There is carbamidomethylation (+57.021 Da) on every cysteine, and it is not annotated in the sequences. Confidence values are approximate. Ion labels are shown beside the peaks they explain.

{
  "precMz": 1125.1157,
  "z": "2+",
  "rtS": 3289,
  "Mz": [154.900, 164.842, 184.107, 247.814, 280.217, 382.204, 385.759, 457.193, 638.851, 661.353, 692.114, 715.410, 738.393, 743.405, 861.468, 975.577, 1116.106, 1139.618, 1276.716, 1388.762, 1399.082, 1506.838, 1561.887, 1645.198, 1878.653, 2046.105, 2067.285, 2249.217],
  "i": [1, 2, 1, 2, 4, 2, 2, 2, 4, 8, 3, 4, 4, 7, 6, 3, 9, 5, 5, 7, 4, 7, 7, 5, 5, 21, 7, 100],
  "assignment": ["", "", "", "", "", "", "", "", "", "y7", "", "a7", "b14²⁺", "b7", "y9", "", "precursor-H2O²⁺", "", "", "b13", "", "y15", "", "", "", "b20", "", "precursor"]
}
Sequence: STDRLGLPIGQHISIGATIDGK
Probability: 0.60
Not ruled out: other, probability 0.40

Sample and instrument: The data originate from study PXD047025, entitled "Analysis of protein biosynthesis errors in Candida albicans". The sample was taken from Candida albicans. Recorded for this sample: strain: T0; genotype: wild type; material: cells; medium: YPD; time: exponential phase (OD 1.0-1.5). Proteolysis: trypsin. Instrument: Q Exactive.